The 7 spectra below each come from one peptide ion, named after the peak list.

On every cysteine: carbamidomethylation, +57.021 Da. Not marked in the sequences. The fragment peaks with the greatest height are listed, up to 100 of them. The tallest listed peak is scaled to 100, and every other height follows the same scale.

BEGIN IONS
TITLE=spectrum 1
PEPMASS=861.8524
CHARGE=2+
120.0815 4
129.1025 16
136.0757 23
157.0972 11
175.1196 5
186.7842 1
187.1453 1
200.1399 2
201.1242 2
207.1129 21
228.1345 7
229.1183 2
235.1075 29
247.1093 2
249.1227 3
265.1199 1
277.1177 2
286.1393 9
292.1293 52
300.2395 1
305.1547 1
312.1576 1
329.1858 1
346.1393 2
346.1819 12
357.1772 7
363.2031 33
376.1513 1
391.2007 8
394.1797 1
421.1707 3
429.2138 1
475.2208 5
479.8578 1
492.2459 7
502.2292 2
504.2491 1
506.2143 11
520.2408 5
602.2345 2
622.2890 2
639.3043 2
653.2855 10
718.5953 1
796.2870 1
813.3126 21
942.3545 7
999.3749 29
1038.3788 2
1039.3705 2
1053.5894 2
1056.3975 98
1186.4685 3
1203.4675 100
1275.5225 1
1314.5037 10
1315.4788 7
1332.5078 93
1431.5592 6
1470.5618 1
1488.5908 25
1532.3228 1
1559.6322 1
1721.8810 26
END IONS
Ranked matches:
  YAGVEFGGECFCGNR (0.99)
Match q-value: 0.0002
From protein: WSC domain-containing protein (SMACR_04850, A0A8S8ZXU5)
Measured neutral mass: 1721.690 Da
Peak annotations: 175.1196 -> y1, 346.1819 -> y3, 506.2143 -> y4, 653.2855 -> y5, 813.3126 -> y6, 942.3545 -> y7, 999.3749 -> y8, 1056.3975 -> y9, 1203.4675 -> y10, 602.2345 -> y10²⁺, 1332.5078 -> y11, 1488.5908 -> y13, 1559.6322 -> y14, 235.1075 -> b2, 292.1293 -> b3, 391.2007 -> b4, 520.2408 -> b5, 796.2870 -> y6-NH3, 1038.3788 -> y9-H2O, 1039.3705 -> y9-NH3, 1314.5037 -> y11-H2O, 1315.4788 -> y11-NH3, 502.2292 -> b5-H2O, 207.1129 -> a2, 363.2031 -> a4, 492.2459 -> a5, 129.1025 -> GV-CO internal, 157.0972 -> GV internal, 201.1242 -> VE-CO internal, 228.1345 -> AGV internal, 229.1183 -> VE internal, 249.1227 -> EF-CO internal, 277.1177 -> EF internal, 286.1393 -> GVE internal, 357.1772 -> AGVE internal, 120.0815 -> imm. F, 136.0757 -> imm. Y

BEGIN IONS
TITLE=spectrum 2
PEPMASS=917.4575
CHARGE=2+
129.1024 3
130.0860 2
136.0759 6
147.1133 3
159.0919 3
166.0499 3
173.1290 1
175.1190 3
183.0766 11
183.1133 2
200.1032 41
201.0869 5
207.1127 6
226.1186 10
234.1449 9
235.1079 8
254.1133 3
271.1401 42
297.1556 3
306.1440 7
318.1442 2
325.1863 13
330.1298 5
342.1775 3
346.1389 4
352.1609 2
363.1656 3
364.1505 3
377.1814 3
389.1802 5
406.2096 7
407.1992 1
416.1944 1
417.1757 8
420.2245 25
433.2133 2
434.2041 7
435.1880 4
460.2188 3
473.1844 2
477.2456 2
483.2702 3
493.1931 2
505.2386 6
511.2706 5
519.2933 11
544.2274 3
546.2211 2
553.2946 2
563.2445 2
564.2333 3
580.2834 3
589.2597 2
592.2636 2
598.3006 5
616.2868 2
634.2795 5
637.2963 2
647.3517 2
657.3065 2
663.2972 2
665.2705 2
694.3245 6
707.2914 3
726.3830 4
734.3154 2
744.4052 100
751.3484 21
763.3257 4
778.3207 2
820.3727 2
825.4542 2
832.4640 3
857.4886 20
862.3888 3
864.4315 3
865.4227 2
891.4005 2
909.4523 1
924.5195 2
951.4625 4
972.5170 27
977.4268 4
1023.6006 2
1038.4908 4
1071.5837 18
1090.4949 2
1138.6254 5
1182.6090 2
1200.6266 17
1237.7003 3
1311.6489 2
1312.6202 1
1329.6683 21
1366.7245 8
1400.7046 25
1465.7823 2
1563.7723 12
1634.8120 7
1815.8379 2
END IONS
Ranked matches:
  AQAYAEEVDIPQVWSK (0.99)
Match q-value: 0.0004
From protein: Clathrin heavy chain (SMACR_05963, A0A8S8ZQY1)
Measured neutral mass: 1832.900 Da
Peak annotations: 147.1133 -> y1, 234.1449 -> y2, 420.2245 -> y3, 519.2933 -> y4, 647.3517 -> y5, 744.4052 -> y6, 857.4886 -> y7, 972.5170 -> y8, 1071.5837 -> y9, 1200.6266 -> y10, 1329.6683 -> y11, 1400.7046 -> y12, 1563.7723 -> y13, 1634.8120 -> y14, 200.1032 -> b2, 271.1401 -> b3, 434.2041 -> b4, 505.2386 -> b5, 634.2795 -> b6, 763.3257 -> b7, 862.3888 -> b8, 977.4268 -> b9, 129.1024 -> y1-H2O, 130.0860 -> y1-NH3, 1182.6090 -> y10-H2O, 1311.6489 -> y11-H2O, 183.0766 -> b2-NH3, 254.1133 -> b3-NH3, 416.1944 -> b4-H2O, 417.1757 -> b4-NH3, 406.2096 -> a4, 477.2456 -> a5, 201.0869 -> AE internal, 207.1127 -> AY-CO internal, 226.1186 -> PQ internal, 235.1079 -> AY internal, 306.1440 -> AYA internal, 325.1863 -> PQV internal, 330.1298 -> AEE internal, 346.1389 -> YAE-H2O internal, 363.1656 -> QAY internal, 364.1505 -> YAE internal, 435.1880 -> AYAE internal, 473.1844 -> EEVD internal, 493.1931 -> YAEE internal, 511.2706 -> PQVW internal, 598.3006 -> PQVWS internal, 136.0759 -> imm. Y, 159.0919 -> imm. W

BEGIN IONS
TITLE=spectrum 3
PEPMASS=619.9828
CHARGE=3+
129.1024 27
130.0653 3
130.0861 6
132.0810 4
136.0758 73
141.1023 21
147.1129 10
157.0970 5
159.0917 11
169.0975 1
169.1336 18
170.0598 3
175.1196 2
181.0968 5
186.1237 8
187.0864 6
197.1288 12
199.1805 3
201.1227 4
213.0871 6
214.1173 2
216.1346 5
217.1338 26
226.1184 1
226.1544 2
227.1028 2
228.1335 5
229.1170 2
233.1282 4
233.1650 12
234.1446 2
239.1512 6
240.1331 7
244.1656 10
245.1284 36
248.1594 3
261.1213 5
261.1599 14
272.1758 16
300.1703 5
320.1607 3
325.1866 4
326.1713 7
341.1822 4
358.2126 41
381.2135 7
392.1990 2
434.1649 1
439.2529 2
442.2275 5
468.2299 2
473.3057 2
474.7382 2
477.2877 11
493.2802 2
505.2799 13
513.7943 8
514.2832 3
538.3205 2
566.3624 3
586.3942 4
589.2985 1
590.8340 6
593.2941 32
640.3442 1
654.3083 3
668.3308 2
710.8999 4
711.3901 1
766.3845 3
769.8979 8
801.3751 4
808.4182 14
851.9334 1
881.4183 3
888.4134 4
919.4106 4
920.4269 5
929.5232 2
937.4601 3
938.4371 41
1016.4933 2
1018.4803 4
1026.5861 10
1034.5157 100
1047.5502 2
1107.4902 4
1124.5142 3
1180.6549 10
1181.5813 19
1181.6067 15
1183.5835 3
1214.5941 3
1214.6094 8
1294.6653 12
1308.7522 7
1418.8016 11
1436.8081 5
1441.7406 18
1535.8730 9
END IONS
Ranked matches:
  GVYPFLFPESKPDFSK (0.99)
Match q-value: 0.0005
From protein: Pyruvate kinase (SMACR_04927, A0A8S8ZME6)
Measured neutral mass: 1856.927 Da
Peak annotations: 147.1129 -> y1, 234.1446 -> y2, 381.2135 -> y3, 593.2941 -> y5, 808.4182 -> y7, 937.4601 -> y8, 1034.5157 -> y9, 1181.5813 -> y10, 1294.6653 -> y11, 1441.7406 -> y12, 769.8979 -> y13²⁺, 157.0970 -> b2, 320.1607 -> b3, 130.0861 -> y1-NH3, 216.1346 -> y2-H2O, 129.1024 -> a2, 341.1822 -> KPD internal, 358.2126 -> PFL internal, 442.2275 -> PESK internal, 505.2799 -> PFLF internal, 654.3083 -> PESKPD internal, 136.0758 -> imm. Y

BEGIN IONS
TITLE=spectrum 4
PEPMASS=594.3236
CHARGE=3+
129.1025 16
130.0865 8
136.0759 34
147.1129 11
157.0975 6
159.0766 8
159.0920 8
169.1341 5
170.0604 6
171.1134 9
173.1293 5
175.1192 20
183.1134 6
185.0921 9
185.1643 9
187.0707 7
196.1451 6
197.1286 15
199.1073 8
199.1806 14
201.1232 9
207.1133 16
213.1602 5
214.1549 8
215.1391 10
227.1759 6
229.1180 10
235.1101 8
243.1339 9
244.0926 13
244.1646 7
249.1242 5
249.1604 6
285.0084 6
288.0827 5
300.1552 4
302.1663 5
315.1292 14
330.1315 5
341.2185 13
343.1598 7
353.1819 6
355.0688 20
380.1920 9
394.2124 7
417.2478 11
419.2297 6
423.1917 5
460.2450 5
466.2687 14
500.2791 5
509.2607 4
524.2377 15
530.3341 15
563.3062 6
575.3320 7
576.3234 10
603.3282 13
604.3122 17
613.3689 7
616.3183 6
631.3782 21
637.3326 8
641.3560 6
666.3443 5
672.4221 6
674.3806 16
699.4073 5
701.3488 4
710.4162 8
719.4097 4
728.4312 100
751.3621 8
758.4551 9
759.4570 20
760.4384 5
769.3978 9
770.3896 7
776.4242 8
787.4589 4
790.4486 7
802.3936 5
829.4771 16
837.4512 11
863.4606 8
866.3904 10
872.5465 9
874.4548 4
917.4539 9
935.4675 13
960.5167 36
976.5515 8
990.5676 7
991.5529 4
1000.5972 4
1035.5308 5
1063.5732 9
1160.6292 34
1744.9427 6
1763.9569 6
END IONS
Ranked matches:
  QIELHPSFTPTLLER (0.99)
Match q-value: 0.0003
From protein: Heme peroxidase (SMACR_08010, A0A8S8ZUB8)
Measured neutral mass: 1779.949 Da
Peak annotations: 175.1192 -> y1, 417.2478 -> y3, 530.3341 -> y4, 631.3782 -> y5, 728.4312 -> y6, 829.4771 -> y7, 976.5515 -> y8, 1063.5732 -> y9, 1160.6292 -> y10, 613.3689 -> y5-H2O, 710.4162 -> y6-H2O, 353.1819 -> b3-H2O, 466.2687 -> b4-H2O, 603.3282 -> b5-H2O, 604.3122 -> b5-NH3, 302.1663 -> b5-H2O²⁺, 701.3488 -> b6-NH3, 394.2124 -> b7-H2O²⁺, 935.4675 -> b8-NH3, 1035.5308 -> b9-H2O, 214.1549 -> a2, 300.1552 -> TPT internal, 380.1920 -> ELH internal

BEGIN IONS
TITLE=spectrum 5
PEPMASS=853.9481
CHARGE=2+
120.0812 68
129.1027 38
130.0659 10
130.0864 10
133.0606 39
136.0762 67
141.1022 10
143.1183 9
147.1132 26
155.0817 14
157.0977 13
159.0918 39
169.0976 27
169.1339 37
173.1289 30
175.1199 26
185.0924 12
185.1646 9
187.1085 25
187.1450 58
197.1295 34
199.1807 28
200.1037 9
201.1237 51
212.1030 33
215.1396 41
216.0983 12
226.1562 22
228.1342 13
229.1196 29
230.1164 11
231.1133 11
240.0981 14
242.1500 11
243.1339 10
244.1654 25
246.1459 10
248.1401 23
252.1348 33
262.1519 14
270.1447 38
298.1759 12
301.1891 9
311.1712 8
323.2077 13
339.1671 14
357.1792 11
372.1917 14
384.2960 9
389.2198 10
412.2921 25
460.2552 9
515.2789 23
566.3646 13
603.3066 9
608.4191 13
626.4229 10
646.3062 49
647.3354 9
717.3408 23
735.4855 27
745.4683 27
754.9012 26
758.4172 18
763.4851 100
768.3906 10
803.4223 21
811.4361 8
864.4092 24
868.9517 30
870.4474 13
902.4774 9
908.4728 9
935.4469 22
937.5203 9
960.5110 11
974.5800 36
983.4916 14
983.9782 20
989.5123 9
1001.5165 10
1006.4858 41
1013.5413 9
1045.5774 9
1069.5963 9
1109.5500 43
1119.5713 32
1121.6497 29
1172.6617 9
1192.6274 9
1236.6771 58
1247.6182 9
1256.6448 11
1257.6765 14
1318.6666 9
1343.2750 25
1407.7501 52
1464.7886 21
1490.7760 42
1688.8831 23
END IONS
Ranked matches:
  QFLAQLAAFAPDAESK (0.85)
  none of these (0.15)
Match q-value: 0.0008
From protein: NADPH--cytochrome P450 reductase (cprA, A0A8S9A135)
Measured neutral mass: 1705.882 Da
Peak annotations: 147.1132 -> y1, 646.3062 -> y6, 717.3408 -> y7, 864.4092 -> y8, 935.4469 -> y9, 1006.4858 -> y10, 1119.5713 -> y11, 1247.6182 -> y12, 1318.6666 -> y13, 389.2198 -> b3, 460.2552 -> b4, 129.1027 -> y1-H2O, 130.0864 -> y1-NH3, 372.1917 -> b3-NH3, 1256.6448 -> b12-NH3, 248.1401 -> a2, 120.0812 -> imm. F

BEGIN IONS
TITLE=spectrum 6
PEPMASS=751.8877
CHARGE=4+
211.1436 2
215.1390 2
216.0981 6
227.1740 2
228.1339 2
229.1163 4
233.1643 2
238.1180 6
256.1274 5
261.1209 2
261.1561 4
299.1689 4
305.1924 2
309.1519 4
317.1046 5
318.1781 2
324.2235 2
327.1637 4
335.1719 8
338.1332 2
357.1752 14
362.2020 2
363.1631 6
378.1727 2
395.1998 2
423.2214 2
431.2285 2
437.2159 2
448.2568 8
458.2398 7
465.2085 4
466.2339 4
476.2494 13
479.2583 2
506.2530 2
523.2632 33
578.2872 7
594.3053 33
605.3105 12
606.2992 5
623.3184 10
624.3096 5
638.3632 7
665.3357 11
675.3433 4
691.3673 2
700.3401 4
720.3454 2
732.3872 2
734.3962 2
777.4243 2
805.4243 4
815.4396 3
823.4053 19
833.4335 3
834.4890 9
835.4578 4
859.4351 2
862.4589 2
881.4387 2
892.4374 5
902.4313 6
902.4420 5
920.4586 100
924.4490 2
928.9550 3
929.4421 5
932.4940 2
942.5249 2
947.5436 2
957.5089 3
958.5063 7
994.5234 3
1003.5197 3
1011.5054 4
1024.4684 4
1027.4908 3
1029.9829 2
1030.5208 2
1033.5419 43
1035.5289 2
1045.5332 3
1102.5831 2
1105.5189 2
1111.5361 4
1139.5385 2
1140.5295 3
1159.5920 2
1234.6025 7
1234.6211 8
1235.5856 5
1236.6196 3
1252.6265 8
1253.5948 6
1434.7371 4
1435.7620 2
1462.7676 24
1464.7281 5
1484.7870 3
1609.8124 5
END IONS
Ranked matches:
  TGGFLFPILSQSFHTGPSPIPASAAGAYGR (0.90)
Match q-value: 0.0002
From protein: ATP-dependent RNA helicase DED1 (SMACR_04056, A0A8S8ZYC0)
Measured neutral mass: 3003.522 Da
Peak annotations: 395.1998 -> y3, 466.2339 -> y4, 523.2632 -> y5, 594.3053 -> y6, 665.3357 -> y7, 823.4053 -> y9, 920.4586 -> y10, 1033.5419 -> y11, 1609.8124 -> y17, 216.0981 -> b3, 363.1631 -> b4, 476.2494 -> b5, 623.3184 -> b6, 378.1727 -> y3-NH3, 902.4420 -> y10-H2O, 458.2398 -> b5-H2O, 605.3105 -> b6-H2O, 815.4396 -> b8-H2O, 335.1719 -> a4, 448.2568 -> a5, 211.1436 -> PI internal, 227.1740 -> IL internal, 238.1180 -> TGP-H2O internal, 256.1274 -> TGP internal, 327.1637 -> PASA internal

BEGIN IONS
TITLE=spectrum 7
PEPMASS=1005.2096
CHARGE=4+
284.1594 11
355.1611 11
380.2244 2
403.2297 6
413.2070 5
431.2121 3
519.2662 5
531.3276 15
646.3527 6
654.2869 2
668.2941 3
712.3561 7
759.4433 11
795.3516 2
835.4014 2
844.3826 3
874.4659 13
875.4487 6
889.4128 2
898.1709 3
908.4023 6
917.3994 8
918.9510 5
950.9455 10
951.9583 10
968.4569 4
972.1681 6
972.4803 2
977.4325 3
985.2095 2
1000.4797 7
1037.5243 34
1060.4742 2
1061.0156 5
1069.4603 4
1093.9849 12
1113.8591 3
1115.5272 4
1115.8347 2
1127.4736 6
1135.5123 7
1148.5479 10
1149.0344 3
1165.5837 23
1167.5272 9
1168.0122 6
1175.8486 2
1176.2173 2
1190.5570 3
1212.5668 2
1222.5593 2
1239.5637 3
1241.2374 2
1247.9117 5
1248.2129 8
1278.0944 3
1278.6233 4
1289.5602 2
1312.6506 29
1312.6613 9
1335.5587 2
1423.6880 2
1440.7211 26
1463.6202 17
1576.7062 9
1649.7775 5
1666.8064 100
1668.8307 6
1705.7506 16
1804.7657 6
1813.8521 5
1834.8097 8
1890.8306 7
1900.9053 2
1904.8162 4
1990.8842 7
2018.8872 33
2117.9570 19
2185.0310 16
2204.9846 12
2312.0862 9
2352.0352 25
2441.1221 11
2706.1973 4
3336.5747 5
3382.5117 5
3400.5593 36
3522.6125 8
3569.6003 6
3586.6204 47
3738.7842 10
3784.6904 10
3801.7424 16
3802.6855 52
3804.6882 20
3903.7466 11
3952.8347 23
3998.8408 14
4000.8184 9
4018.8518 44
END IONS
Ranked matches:
  LTSEGEGGSGHDAHQLEQGQVSM[Oxidation]PEQFQYDIDKVER (0.99)
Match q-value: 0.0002
From protein: Major facilitator superfamily (MFS) profile domain-containing protein (SMACR_08346, A0A8S8ZNA1)
Measured neutral mass: 4016.809 Da
Peak annotations: 403.2297 -> y3, 531.3276 -> y4, 646.3527 -> y5, 759.4433 -> y6, 380.2244 -> y6²⁺, 874.4659 -> y7, 1037.5243 -> y8, 519.2662 -> y8²⁺, 1165.5837 -> y9, 1312.6506 -> y10, 1440.7211 -> y11, 1666.8064 -> y13, 1813.8521 -> y14, 1900.9053 -> y15, 950.9455 -> y15²⁺, 1000.4797 -> y16²⁺, 2185.0310 -> y18, 1278.0944 -> y21²⁺, 1115.5272 -> y29³⁺, 1239.5637 -> y33³⁺, 431.2121 -> b4, 1127.4736 -> b12, 1335.5587 -> b14, 668.2941 -> b14²⁺, 1463.6202 -> b15, 1576.7062 -> b16, 1705.7506 -> b17, 917.3994 -> b18²⁺, 1890.8306 -> b19, 2018.8872 -> b20, 2117.9570 -> b21, 2204.9846 -> b22, 2352.0352 -> b23, 1289.5602 -> b25²⁺, 2706.1973 -> b26, 1148.5479 -> y9-NH3, 1423.6880 -> y11-NH3, 712.3561 -> y11-NH3²⁺, 1649.7775 -> y13-NH3, 918.9510 -> y15-CH4SO²⁺, 1212.5668 -> y20-H2O²⁺, 3569.6003 -> y32-H2O, 284.1594 -> b3-H2O, 413.2070 -> b4-H2O, 844.3826 -> b17-H2O²⁺, 908.4023 -> b18-H2O²⁺, 1093.9849 -> b22-H2O²⁺, 1167.5272 -> b23-H2O²⁺, 1168.0122 -> b23-NH3²⁺, 1990.8842 -> a20, 355.1611 -> PEQ internal

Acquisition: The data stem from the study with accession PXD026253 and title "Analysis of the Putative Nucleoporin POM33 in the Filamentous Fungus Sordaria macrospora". Organism: Sordaria macrospora. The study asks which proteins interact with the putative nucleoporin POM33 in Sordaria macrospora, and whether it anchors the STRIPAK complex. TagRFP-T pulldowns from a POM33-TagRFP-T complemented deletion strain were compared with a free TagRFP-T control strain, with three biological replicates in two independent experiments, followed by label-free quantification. Peptides were produced with trypsin as the protease. Data acquired on Q Exactive HF. The peak lists were processed by MaxQuant, which moves fragments of known charge to their 1+ m/z.